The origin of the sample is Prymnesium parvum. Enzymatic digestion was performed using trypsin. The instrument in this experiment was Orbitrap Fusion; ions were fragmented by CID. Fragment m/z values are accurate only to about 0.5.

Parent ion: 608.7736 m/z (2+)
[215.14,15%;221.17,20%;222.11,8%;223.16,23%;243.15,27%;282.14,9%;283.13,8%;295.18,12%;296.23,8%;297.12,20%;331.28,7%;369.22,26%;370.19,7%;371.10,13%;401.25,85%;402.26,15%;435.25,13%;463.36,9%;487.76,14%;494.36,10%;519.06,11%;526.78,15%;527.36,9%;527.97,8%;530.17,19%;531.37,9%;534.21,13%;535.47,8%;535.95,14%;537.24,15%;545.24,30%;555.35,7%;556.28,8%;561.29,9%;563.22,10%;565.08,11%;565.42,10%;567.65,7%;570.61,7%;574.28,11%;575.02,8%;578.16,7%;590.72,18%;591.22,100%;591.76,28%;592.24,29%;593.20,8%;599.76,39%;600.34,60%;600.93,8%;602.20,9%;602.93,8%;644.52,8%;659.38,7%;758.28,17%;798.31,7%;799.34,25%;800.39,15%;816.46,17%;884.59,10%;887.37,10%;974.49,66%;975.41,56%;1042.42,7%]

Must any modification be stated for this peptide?
No modification to report.

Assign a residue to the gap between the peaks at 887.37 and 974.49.
The interval measures 87.12 and matches serine (S), residue mass 87.03.

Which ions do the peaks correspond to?
215.14 a2+, 243.15 b2+, 401.25 y3+, 402.26 y3+ isotope, 487.76 y8++, 530.17 y4+, 555.35 b5-H2O+, 556.28 b5-NH3+, 599.76 precursor-H2O++, 644.52 y5+, 659.38 a6+, 758.28 y6+, 798.31 b7-H2O+, 799.34 b7-NH3+, 800.39 b7-NH3+ isotope, 816.46 b7+, 887.37 y7+, 974.49 y8+, 1042.42 b9+

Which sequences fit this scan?
LESENNEPER
Posterior probability: 99%

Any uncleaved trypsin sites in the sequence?
It has none.

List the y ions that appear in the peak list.
y3, y4, y5, y6, y7 and y8.

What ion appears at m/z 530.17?
You are looking at y4+ at m/z 530.17, which corresponds to the last 4 residues (EPER), charge 1+.

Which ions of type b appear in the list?
b2, b7 and b9.